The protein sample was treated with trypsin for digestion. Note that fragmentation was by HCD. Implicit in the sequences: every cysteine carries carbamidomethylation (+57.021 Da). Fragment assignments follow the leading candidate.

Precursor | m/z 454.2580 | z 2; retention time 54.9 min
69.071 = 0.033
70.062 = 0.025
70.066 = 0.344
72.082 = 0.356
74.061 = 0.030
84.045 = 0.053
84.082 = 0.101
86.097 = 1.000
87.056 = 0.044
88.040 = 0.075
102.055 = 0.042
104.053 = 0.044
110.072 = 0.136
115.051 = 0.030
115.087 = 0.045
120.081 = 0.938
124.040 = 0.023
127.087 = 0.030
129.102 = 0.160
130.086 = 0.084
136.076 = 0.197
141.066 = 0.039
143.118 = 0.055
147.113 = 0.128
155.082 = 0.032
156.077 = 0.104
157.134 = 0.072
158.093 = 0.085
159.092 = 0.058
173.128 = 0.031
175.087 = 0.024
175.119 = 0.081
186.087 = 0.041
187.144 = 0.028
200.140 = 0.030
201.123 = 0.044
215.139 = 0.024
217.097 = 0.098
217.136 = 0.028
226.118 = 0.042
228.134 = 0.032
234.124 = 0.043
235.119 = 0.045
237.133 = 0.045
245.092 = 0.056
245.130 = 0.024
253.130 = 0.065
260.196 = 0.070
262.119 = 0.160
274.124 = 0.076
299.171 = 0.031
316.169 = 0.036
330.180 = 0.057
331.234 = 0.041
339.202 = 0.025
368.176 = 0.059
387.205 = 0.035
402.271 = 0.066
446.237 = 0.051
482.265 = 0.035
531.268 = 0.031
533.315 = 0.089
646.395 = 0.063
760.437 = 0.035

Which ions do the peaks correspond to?
| m/z | ion |
|---|---|
| 147.113 | y1 |
| 260.196 | y2 |
| 331.234 | y3 |
| 402.271 | y4 |
| 533.315 | y5 |
| 646.395 | y6 |
| 760.437 | y7 |
| 262.119 | b2 |
| 129.102 | y1-18 |
| 130.086 | y1-17 |
| 245.092 | b2-17 |
| 234.124 | a2 |
| 200.140 | int NI-28 |
| 217.136 | int IM-28 |
| 228.134 | int NI |
| 245.130 | int IM |
| 274.124 | int MAA |
| 316.169 | int IMA |
| 387.205 | int IMAA |
| 84.082 | imm K-17 |
| 86.097 | imm L/I |
| 87.056 | imm N |
| 104.053 | imm M |
| 120.081 | imm F |

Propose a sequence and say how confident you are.
- FNIMAALK: 0.99

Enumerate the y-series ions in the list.
y1, y2, y3, y4, y5, y6 and y7.